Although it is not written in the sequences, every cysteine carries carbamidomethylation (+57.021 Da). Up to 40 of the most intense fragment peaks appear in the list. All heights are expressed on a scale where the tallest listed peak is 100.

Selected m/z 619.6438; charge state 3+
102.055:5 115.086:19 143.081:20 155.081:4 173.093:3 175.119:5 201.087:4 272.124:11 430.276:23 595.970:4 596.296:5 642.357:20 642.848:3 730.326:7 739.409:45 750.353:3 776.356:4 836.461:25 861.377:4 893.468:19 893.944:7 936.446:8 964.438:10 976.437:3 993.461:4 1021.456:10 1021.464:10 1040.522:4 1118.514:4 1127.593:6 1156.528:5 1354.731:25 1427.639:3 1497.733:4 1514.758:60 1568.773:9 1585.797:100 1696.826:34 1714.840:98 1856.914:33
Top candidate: AAEACARPHGPPPDLAAR
Probability: 0.99
Modified residues: only the fixed ones
Elemental formula: C78H125N27O24S
Precursor error: -0.8 ppm
Backbone bonds with an ion: 11 of 17
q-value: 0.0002
Measured neutral mass: 1855.910 Da
Ions assigned: immonium E at 102.055, a2 at 115.086, b2 at 143.081, GP internal at 155.081, AE-28 internal at 173.093, y1 at 175.119, AE internal at 201.087, b3 at 272.124, y4 at 430.276, y6 at 642.357, b7 at 730.326, y7 at 739.409, y8 at 836.461, a9 at 936.446, b9 at 964.438, a10 at 993.461, b10 at 1021.464, b11 at 1118.514, y11 at 1127.593, y13 at 1354.731, b14 at 1427.639, y14-17 at 1497.733, y14 at 1514.758, y15-17 at 1568.773, y15 at 1585.797, y16-18 at 1696.826, y16 at 1714.840, precursor at 1856.914

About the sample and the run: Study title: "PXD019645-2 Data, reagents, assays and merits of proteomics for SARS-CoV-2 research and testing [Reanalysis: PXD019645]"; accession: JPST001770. Proteolysis: trypsin. Instrument of acquisition: Orbitrap Fusion Lumos.